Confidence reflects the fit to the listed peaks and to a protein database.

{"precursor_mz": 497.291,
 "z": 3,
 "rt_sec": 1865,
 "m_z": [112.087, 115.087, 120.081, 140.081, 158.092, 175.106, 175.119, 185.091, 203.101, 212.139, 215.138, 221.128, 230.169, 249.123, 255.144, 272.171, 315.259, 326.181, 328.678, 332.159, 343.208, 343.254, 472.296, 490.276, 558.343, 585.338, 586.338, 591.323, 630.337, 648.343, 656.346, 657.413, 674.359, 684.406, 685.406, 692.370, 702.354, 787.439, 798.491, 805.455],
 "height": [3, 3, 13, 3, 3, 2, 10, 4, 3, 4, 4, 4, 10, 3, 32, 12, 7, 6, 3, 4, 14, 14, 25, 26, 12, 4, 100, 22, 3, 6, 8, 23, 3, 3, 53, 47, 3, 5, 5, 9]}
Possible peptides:
  [TMT6plex]-IENVLTTFAPR | 99%
PTMs: a TMT 6/10/11-plex tag on the N-terminus
Intensity explained: 92%
Bonds covered: 10 of 10
Neutral mass: 1488.851 Da
Order not fixed by the main ion series: none
Peak identities:
  112.09 imm(R-NH3)
  120.08 imm(F)
  158.09 y1-NH3
  175.11 TT-CO internal
  175.12 y1
  185.09 TT-H2O internal
  203.10 TT internal
  215.14 LT internal
  221.13 TF-CO internal
  230.17 tag ion
  249.12 TF internal
  255.14 y2-NH3
  272.17 y2
  315.26 a1
  326.18 y3-NH3
  343.21 y3
  343.25 b1
  472.30 b2
  490.28 y4
  558.34 a3
  586.34 b3
  591.32 y5
  657.41 a4
  674.36 y6-H2O
  685.41 b4
  692.37 y6
  787.44 y7-H2O
  798.49 b5
  805.46 y7

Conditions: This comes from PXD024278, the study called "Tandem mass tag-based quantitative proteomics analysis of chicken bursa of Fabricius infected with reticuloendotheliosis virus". Species sampled: Gallus gallus. The sample: strain: specific-pathogen-free chicken; material: bursa of Fabricius; fraction: 5. The protease used was trypsin. Fragmentation by HCD; spectra measured on Q Exactive Plus.